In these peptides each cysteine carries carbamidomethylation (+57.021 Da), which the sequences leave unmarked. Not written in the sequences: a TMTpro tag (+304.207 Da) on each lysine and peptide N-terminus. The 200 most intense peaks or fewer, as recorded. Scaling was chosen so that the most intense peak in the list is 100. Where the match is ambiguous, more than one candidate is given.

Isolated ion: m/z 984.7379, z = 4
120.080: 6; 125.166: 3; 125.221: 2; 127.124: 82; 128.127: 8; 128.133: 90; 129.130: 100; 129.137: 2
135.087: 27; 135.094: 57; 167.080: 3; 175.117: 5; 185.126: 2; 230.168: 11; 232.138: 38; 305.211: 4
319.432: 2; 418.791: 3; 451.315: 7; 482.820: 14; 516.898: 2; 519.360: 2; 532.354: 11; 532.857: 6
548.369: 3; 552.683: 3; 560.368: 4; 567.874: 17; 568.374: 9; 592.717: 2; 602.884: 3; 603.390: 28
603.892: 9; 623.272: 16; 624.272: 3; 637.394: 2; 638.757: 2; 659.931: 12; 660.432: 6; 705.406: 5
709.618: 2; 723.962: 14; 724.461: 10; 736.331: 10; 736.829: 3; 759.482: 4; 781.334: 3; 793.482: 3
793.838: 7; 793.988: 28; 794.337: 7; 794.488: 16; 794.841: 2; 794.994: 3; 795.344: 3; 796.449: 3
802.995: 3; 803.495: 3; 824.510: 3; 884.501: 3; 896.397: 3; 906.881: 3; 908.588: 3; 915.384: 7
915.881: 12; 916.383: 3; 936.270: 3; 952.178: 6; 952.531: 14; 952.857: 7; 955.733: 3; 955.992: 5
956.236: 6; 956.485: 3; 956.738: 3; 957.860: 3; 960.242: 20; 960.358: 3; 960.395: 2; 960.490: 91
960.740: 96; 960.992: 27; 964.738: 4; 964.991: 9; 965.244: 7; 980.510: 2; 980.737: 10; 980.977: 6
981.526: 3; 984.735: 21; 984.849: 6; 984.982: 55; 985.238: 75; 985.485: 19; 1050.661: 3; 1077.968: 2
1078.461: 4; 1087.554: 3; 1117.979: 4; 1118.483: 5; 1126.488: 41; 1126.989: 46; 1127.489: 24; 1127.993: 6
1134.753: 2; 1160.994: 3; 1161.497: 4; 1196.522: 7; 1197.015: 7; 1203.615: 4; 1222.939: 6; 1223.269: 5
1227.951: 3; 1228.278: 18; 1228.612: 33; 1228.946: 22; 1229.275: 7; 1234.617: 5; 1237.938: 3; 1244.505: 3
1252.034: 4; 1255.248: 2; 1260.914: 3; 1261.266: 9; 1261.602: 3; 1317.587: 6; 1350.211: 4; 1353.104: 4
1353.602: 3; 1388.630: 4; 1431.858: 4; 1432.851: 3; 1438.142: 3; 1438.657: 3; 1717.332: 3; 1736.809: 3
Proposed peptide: KVQVAALQAS[+79.9663]PPLDQDDRAFEVMDEFDGR
Match confidence: 99%
Also possible: none in contention
Formula: C156[13C]14H270N41[15N]4O57PS
Mass error: -5.0 ppm
Matched intensity: 59%
Bonds covered: 17 of 28
Protein: Tight junction protein 2 (TJP2, Q9UDY2)
Organism: Homo sapiens
Matched peaks: 175.117 [y1], 232.138 [y2], 623.272 [y5], 1244.505 [y10], 736.331 [y12++], 793.838 [y13++], 915.384 [y15++], 1077.968 [y18++], 1126.488 [y19++], 418.791 [b2++], 482.820 [b3++], 532.354 [b4++], 1134.753 [b5], 567.874 [b5++], 603.390 [b6++], 659.931 [b7++], 723.962 [b8++], 759.482 [b9++], 906.881 [y15-NH3++], 1117.979 [y19-NH3++], 1160.994 [y20-H3PO4++], 1196.522 [y21-H3PO4++], 793.988 [b10-H3PO4++], 960.242 [p-H3PO4++++], 984.735 [p++++], 120.080 [imm F], 305.211 [intact tag], 127.124 [reporter ion], 128.127 [reporter ion], 128.133 [reporter ion], 129.130 [reporter ion], 129.137 [reporter ion], 532.857 [b4++ M+1], 568.374 [b5++ M+1], 603.892 [b6++ M+1], 624.272 [y5 M+1], 660.432 [b7++ M+1], 724.461 [b8++ M+1], 736.829 [y12++ M+1], 794.337 [y13++ M+1], 794.488 [b10-H3PO4++ M+1], 794.841 [y13++ M+2], 794.994 [b10-H3PO4++ M+2], 795.344 [y13++ M+3], 915.881 [y15++ M+1], 916.383 [y15++ M+2], 984.982 [p++++ M+1], 985.238 [p++++ M+2], 985.485 [p++++ M+3], 1078.461 [y18++ M+1], 1118.483 [y19-NH3++ M+1], 1126.989 [y19++ M+1], 1127.489 [y19++ M+2], 1127.993 [y19++ M+3], 1161.497 [y20-H3PO4++ M+1], 1197.015 [y21-H3PO4++ M+1]

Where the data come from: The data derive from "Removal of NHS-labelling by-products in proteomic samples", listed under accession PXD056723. Organisms in this study: Homo sapiens and Bos taurus. Recorded for this sample: strain: Expi293; material: cell line tryptic peptides; treatment: pooled quench conditions; extract: phosphopeptide enriched (Zr IMAC); pooled channels: Tris, hydroxylamine, methylamine quench. Proteins were digested with trypsin. Fragmentation by HCD; spectra measured on Orbitrap Ascend.